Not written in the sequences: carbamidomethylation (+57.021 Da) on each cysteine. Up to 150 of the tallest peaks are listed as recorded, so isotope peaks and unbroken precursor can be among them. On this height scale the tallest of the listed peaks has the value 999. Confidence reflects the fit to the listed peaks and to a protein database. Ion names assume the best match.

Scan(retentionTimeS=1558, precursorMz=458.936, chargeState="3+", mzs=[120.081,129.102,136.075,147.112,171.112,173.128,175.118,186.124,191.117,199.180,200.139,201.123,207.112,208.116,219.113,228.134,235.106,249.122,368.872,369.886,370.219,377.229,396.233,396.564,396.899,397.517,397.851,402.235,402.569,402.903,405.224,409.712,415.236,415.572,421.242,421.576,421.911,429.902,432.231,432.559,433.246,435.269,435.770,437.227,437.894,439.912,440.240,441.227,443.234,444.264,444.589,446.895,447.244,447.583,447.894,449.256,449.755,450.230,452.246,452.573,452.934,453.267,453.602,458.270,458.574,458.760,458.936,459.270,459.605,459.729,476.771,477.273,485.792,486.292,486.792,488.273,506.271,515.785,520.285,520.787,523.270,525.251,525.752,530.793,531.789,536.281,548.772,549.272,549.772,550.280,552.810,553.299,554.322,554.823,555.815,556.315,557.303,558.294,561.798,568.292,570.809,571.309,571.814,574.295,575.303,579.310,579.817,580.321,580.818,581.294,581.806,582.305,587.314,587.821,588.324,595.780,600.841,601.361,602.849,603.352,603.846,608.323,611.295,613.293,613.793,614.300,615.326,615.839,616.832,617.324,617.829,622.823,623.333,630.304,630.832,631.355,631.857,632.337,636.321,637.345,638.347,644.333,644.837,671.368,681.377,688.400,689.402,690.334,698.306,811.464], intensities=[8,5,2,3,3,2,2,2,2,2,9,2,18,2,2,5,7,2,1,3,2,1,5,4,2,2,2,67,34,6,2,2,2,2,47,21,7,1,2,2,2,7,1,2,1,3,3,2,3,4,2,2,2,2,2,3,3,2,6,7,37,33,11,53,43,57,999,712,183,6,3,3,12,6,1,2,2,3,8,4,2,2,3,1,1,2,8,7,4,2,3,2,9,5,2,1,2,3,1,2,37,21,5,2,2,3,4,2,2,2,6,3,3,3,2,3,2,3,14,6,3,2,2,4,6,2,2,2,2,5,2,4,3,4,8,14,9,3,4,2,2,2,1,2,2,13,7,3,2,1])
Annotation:
mz,ion
171.11,b_2
175.12,y_1
369.89,y_9+++
370.22,y_9+++ iso1
377.23,a_4
402.24,y_10+++
402.57,y_10+++ iso1
402.90,y_10+++ iso2
405.22,b_4
421.24,y_11+++
421.58,y_11+++ iso1
421.91,y_11+++ iso2
435.27,y_7++
435.77,y_7++ iso1
452.93,p-H2O+++
453.27,p-H2O+++ iso1
453.60,p-H2O+++ iso2
458.94,p+++
459.27,p+++ iso1
459.61,p+++ iso2
485.79,y_8++
486.29,y_8++ iso1
486.79,y_8++ iso2
506.27,b_5
554.32,y_9++
554.82,y_9++ iso1
600.84,b_11++
602.85,y_10++
603.35,y_10++ iso1
631.36,y_11++
631.86,y_11++ iso1
Call: LGPHTPTLRLNR
Est. probability: 99%
Could also be: -
Modifications: none
Elemental formula: C60H103N21O16
Cleavages seen: 6 of 11
Order not fixed by the main ion series: P6-N11

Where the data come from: Recorded for this sample: run type: standard. Fragmentation by HCD. Origin: chemical peptide synthesis.